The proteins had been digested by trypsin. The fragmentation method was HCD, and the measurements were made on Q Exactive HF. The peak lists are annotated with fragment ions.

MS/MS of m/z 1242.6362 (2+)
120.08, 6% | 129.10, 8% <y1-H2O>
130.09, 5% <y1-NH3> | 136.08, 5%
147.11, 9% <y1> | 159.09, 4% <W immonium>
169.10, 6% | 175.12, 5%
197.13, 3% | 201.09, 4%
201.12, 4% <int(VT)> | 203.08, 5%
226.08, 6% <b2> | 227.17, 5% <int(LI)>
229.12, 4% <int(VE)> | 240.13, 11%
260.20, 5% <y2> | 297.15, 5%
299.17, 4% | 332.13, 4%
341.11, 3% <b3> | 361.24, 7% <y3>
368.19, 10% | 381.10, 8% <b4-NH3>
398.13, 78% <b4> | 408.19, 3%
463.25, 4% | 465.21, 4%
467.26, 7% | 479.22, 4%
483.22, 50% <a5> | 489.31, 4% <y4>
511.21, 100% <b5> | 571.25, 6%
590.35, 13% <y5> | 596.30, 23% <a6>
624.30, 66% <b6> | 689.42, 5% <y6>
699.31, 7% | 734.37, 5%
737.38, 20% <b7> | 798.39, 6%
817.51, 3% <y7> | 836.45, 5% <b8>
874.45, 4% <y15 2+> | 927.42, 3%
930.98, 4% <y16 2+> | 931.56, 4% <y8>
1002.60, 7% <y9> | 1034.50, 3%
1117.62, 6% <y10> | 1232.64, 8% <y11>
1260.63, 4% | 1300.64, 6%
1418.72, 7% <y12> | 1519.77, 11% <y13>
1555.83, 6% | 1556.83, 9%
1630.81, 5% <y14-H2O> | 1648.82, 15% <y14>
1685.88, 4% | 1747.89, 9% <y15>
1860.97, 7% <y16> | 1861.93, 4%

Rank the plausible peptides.
(pyro)-QNDGLILVETWDDANKVTQTIK
Confidence: 99%